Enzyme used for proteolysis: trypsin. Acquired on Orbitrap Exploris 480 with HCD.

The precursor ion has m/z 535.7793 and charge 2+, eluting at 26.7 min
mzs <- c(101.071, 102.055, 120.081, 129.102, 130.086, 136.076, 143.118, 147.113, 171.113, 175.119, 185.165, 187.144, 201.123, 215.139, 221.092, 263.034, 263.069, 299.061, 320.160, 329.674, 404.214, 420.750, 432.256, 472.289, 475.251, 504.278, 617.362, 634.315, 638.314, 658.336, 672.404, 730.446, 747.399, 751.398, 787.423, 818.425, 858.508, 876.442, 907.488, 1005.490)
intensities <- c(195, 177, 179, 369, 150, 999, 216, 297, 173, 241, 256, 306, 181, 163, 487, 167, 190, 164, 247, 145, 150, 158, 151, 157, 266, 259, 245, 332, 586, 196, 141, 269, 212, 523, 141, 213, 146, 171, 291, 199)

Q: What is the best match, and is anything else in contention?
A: YGVIYAGAQ(deam)K (0.95)

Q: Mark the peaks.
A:
m/z 129.102: y1-H2O
m/z 130.086: y1-NH3
m/z 136.076: imm Y
m/z 147.113: y1
m/z 221.092: b2
m/z 320.160: b3
m/z 404.214: y4
m/z 475.251: y5
m/z 638.314: y6
m/z 751.398: y7
m/z 907.488: y9

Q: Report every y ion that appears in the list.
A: y1, y4, y5, y6, y7 and y9.